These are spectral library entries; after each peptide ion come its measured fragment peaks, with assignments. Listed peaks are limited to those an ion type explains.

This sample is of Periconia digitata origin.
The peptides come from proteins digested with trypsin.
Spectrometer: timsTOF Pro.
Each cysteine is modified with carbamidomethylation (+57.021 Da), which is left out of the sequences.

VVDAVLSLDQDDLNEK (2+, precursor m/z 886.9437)
314.168 7 b3
357.209 5 a4
385.204 34 b4
390.200 9 y3
484.282 43 b5
597.361 59 b6
666.374 24 b7-H2O
684.386 10 b7
779.460 19 b8-H2O
844.373 9 y7-NH3
861.384 20 y7
912.503 25 b9
976.419 79 y8
1022.548 5 b10-H2O
1089.501 38 y9
1176.532 100 y10
1289.619 44 y11
Posterior probability: 99%

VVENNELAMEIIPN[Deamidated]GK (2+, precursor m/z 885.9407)
319.157 1 y3
328.192 3 b3
398.198 4 y4-H2O
416.209 57 y4
442.222 3 b4
529.296 19 y5
556.267 3 b5
642.370 3 y6
685.314 5 b6
771.422 12 y7
778.362 2 y14-NH3(2+)
781.366 3 b7-NH3
798.402 8 b7
836.401 3 y15(2+)
852.401 1 b8-NH3
869.428 5 b8
902.453 8 y8
973.504 17 y9
1000.472 6 b9
1086.598 4 y10
1129.505 8 b10
1242.575 1 b11
1338.652 4 b12-NH3
1355.681 11 b12
1426.673 2 y13-NH3
1443.704 1 y13
1567.746 2 b14
1572.767 11 y14
1770.887 100 prec
Posterior probability: 98%

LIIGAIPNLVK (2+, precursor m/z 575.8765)
199.176 3 a2
227.173 3 b2
242.146 2 int. IGA
462.791 2 y9(2+)
468.319 3 b5
553.321 4 y5-NH3
570.356 44 y5
581.400 2 b6
683.435 15 y6
754.476 16 y7
811.496 100 y8
924.579 94 y9
1037.659 5 y10
Posterior probability: 99%

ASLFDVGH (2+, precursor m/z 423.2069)
213.093 3 y2
263.099 1 int. FD
272.122 2 int. DVG
312.163 12 y3
409.174 4 y4-H2O
427.188 25 y4
556.245 4 y5-H2O
574.257 100 y5
687.343 24 y6
756.362 10 y7-H2O
774.373 27 y7
Posterior probability: 99%